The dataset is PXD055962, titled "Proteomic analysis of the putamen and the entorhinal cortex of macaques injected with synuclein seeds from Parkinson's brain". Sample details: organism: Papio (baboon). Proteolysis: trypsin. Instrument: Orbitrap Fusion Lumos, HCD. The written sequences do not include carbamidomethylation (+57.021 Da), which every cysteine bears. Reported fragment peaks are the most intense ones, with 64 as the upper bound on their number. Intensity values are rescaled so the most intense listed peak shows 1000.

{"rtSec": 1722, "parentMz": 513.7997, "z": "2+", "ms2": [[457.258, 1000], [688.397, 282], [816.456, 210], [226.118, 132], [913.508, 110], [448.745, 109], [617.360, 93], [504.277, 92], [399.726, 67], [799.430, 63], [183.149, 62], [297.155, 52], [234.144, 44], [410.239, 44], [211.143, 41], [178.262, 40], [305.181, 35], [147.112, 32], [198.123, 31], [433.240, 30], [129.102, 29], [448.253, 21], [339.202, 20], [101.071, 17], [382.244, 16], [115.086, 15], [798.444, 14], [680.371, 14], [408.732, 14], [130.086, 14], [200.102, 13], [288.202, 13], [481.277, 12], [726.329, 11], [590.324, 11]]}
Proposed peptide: IPQAIAQASK
Reliability: confident, 99%
Formula: C45H79N13O14
Precursor error: -2.0 ppm
Explained intensity: 96%
Bonds covered: 9 of 9
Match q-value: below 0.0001
Neutral mass: 1025.585 Da
Order taken from the database: none
Fragment ions:
457.258 → y9(2+)
688.397 → y7
816.456 → y8
226.118 → internal PQ
913.508 → y9
448.745 → y9-17(2+)
617.360 → y6
504.277 → y5
399.726 → y8-18(2+)
799.430 → y8-17
183.149 → a2
297.155 → internal PQA
234.144 → y2
410.239 → b4
211.143 → b2
305.181 → y3
147.112 → y1
198.123 → internal PQ-28
433.240 → y4
129.102 → y1-18
448.253 → y9-18(2+)
339.202 → b3
101.071 → immonium Q
382.244 → a4
798.444 → y8-18
408.732 → y8(2+)
130.086 → y1-17
200.102 → internal QA
481.277 → internal PQAIA